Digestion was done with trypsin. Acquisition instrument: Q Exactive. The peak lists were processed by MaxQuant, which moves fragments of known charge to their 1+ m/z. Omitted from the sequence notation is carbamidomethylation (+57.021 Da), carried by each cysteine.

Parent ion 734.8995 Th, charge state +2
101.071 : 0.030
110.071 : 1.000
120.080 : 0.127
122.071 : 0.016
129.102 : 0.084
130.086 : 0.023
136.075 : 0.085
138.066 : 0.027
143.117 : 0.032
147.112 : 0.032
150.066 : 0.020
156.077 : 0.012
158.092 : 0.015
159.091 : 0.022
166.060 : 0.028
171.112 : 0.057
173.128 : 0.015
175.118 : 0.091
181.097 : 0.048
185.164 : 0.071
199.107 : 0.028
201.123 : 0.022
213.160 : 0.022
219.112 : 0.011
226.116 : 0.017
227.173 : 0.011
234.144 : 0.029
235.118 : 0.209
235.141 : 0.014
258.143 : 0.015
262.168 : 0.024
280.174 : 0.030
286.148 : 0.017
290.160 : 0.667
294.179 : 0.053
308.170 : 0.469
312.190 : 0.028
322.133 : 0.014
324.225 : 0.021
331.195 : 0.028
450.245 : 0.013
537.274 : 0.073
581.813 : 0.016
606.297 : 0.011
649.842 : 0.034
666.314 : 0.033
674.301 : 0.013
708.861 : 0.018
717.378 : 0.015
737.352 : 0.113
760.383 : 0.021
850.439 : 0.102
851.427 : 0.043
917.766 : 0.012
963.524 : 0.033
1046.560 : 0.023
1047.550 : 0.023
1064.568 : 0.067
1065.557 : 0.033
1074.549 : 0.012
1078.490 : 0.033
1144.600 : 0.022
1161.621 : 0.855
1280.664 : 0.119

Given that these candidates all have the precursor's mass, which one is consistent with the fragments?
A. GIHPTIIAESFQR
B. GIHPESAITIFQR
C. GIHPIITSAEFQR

The answer is GIHPTIIAESFQR, option A. The number of matched b and y ions is 12 for A, 7 for B and 8 for C.

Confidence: 99%
Ions assigned:
175.118 → y1
450.245 → y3
537.274 → y4
666.314 → y5
737.352 → y6
850.439 → y7
963.524 → y8
1064.568 → y9
1161.621 → y10
649.842 → y11++
171.112 → b2
308.170 → b3
158.092 → y1-NH3
286.148 → y2-NH3
1046.560 → y9-H2O
1047.550 → y9-NH3
1144.600 → y10-NH3
1280.664 → y11-H2O
290.160 → b3-H2O
143.117 → a2
280.174 → a3
181.097 → int PT-H2O
199.107 → int PT
227.173 → int II
235.118 → int HP
294.179 → int PTI-H2O
312.190 → int PTI
101.071 → imm. Q
110.071 → imm. H
120.080 → imm. F